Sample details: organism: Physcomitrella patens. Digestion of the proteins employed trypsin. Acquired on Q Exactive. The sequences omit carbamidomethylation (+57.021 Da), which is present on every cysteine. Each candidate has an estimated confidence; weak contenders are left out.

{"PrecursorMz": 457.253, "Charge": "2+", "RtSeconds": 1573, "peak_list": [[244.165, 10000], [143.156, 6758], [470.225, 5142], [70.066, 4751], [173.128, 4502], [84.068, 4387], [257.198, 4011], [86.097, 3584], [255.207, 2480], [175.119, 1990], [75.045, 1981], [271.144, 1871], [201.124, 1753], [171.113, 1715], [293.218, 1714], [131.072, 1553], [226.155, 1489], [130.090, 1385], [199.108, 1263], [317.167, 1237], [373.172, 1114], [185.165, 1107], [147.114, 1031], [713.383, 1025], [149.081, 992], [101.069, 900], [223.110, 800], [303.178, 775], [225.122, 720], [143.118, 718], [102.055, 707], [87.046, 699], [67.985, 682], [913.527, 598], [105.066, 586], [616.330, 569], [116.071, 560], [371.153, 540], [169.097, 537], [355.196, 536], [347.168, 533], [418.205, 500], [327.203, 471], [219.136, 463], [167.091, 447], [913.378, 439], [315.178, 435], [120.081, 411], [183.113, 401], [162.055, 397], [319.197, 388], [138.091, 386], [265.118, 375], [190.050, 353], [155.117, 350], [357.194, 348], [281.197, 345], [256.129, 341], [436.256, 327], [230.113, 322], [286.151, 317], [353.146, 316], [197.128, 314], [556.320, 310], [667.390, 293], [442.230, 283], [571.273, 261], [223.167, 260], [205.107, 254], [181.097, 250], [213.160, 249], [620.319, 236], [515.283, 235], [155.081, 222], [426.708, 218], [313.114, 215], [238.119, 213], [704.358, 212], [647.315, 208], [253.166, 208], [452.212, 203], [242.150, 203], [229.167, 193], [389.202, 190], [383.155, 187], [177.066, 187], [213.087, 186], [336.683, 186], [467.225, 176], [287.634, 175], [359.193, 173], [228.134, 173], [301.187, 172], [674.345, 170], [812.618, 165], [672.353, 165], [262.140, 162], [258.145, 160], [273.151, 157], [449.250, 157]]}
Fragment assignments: 70.066 Imm-P | 147.114 y1 | 173.128 a2 | 183.113 b2-H2O | 201.124 b2 | 226.155 y2-H2O | 238.119 int PTG-H2O | 244.165 y2 | 256.129 int PTG | 258.145 y5++ | 355.196 int PTGV | 357.194 y7++ | 359.193 y3 | 373.172 int TGVD | 470.225 int PTGVD | 515.283 y5 | 616.330 y6 | 713.383 y7
Sequence: VTPTGVDPK
Match probability: 0.99
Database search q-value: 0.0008
Neutral mass: 912.491 Da